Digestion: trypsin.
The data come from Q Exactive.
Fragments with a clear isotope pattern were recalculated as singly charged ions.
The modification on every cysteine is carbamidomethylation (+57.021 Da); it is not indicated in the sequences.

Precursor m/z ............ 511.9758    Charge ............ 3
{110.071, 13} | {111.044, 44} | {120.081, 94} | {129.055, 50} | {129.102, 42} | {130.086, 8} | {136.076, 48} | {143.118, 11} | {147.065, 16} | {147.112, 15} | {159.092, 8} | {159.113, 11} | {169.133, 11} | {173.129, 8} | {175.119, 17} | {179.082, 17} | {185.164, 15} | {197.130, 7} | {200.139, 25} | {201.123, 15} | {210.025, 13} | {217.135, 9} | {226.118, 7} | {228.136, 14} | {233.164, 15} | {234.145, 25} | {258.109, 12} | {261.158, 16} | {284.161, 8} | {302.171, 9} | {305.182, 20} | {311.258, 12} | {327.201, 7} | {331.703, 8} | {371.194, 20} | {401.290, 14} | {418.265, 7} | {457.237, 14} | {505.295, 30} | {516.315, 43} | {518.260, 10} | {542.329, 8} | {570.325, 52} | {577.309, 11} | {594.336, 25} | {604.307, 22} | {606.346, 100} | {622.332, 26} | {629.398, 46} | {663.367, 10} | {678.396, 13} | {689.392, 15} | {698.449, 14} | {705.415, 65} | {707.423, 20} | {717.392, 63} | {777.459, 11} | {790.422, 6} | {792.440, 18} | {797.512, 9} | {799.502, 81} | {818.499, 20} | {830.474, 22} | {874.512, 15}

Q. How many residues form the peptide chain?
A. A total of 13 residues.

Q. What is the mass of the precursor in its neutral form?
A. The neutral mass is 1532.906 Da, from (m/z − 1.00728) × 3.

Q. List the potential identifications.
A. KHENIIGILDIIR, 0.99

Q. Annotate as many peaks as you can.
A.
Imm-H 110.071
y1 175.119
y3 401.290
y4 516.315
a5 594.336
b5 622.332
y5 629.398
b7 792.440
y7 799.502

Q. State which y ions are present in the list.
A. y1, y3, y4, y5 and y7.

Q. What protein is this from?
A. Mitogen-activated protein kinase (NEMVEDRAFT_v1g116697, A7SFQ0), residues 75 to 87.

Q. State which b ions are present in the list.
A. b5 and b7.